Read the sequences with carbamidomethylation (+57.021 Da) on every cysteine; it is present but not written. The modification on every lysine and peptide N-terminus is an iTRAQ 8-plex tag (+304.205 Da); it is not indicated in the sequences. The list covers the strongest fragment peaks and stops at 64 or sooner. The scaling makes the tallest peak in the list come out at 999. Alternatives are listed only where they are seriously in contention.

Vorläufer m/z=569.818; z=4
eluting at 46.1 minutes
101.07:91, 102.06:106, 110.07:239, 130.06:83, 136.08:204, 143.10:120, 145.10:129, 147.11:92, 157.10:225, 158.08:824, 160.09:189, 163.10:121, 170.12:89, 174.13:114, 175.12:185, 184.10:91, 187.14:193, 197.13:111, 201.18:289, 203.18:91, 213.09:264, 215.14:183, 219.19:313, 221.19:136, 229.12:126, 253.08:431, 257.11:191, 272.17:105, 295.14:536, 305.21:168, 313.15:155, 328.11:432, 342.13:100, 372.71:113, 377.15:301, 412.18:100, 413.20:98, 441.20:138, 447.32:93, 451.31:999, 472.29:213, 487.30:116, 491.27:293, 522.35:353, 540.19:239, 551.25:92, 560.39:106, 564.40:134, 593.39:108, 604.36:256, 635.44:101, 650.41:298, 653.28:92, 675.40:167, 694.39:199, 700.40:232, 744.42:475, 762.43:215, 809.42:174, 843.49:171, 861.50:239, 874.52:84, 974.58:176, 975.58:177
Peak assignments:
y(1): 451.31
y(2): 522.35
y(3): 593.39
y(4): 650.41
y(7): 975.58
b(2): 491.27
b(3): 604.36
b(4): 675.40
b(5): 762.43
b(6): 861.50
b(7): 974.58
b(5)-H2O: 744.42
b(6)-H2O: 843.49
PDD internal: 328.11
LPDD internal: 441.20
PDDPD internal: 540.19
PDDPDL internal: 653.28
imm(E): 102.06
Best match: GELASVLPDDPDLGAAK, confident
Monoisotopic mass: 2275.2521 Da
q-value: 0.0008
Stretches of unproven order: G1-E2, P8-D10, P11-L13

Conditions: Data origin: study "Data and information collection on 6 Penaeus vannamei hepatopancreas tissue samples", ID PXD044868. Species sampled: Penaeus vannamei. Sample conditions: material: hepatopancreas; treatment: white spot syndrome virus infection; time: 12 h post infection. The proteins were cleaved with trypsin. The mass spectrometer used for acquisition was Q Exactive HF.